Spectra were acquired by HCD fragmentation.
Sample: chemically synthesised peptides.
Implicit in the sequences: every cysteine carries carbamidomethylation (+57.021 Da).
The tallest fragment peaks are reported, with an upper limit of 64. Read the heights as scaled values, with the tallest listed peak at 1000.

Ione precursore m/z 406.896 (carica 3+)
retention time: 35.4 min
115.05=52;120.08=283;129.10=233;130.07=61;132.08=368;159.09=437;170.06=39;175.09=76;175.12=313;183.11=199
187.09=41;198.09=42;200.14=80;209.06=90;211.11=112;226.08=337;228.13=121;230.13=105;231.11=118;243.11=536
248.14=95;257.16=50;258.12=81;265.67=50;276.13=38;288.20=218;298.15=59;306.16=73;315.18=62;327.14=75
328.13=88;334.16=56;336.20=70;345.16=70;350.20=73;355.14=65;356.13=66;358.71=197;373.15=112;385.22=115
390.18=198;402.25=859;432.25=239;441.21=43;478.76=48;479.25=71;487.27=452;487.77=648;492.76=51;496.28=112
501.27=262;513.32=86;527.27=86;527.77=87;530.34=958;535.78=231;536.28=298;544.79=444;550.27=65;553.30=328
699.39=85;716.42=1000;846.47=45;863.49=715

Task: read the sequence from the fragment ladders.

At charge 3+, a precursor m/z of 406.896 gives a neutral mass of 1217.666 Da.

y ladder as read from the C-terminus, with water plus a proton (19.018) as the base:
y1 175.12: +156.10 = R
y2 288.20: +113.08 = L/I
y3 402.25: +114.05 = N
y4 530.34: +128.09 = K
y5 716.42: +186.08 = W
y6 863.49: +147.07 = F
Remaining mass between the last y ion and MH+: 355.18 = a gap (residues unknown)

From these steps alone: {355.18}FWKNLR. I and L are not distinguished.

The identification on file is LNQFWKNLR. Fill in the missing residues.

LNQ weighs 355.186, for the gap of 355.18.
Its calculated mass is 1217.667 Da, and the precursor gives 1217.666.

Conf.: confident, 99%
Annotated peaks: 120.08 Imm-F, 159.09 Imm-W, 175.12 y(1), 200.14 a(2), 211.11 b(2)-NH3, 228.13 b(2), 243.11 int NQ, 248.14 int QF-CO, 257.16 y(4)-NH3²⁺, 265.67 y(4)²⁺, 276.13 int QF, 288.20 y(2), 306.16 int FW-CO, 315.18 int WK, 334.16 int FW, 350.20 y(5)-NH3²⁺, 358.71 y(5)²⁺, 385.22 y(3)-NH3, 390.18 int NQF, 402.25 y(3), 432.25 y(6)²⁺, 487.77 y(7)-NH3²⁺, 496.28 y(7)²⁺, 513.32 y(4)-NH3, 530.34 y(4), 544.79 y(8)-NH3²⁺, 553.30 y(8)²⁺, 699.39 y(5)-NH3, 716.42 y(5), 846.47 y(6)-NH3, 863.49 y(6)